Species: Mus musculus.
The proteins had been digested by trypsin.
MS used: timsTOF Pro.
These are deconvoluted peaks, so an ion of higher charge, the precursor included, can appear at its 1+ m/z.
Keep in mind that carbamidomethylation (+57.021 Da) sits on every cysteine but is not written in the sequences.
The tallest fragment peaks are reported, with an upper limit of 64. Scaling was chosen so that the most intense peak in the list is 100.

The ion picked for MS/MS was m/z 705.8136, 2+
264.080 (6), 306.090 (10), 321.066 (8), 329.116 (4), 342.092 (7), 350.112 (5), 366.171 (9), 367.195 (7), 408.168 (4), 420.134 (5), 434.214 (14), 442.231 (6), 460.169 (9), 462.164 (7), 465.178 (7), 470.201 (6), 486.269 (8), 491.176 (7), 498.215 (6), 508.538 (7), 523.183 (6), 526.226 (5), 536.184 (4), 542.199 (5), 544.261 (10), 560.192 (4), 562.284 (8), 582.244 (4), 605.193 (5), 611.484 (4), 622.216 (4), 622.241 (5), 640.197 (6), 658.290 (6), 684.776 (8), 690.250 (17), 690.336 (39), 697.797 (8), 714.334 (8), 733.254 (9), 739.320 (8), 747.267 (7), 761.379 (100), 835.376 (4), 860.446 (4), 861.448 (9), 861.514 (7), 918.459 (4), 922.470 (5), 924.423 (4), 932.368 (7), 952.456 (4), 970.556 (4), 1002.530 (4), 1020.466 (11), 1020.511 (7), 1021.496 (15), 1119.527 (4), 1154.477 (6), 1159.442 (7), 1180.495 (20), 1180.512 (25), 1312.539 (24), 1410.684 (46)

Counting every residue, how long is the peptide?
Peptide length = 12 residues.

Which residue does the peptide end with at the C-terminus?
That is lysine (K).

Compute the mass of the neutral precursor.
Taking the proton mass 1.00728 off the m/z and then multiplying by 2 gives 1409.613 Da.

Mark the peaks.
562.28 y_5, 690.34 y_6, 761.38 y_7, 860.45 y_8, 1020.47 y_9, 1180.51 y_10, 582.24 y_10-NH3^2+, 420.13 int(CCV), 491.18 int(CCVA)

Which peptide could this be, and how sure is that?
VMCCVAQQASEK
Est. probability: 0.99

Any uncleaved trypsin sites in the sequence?
Zero.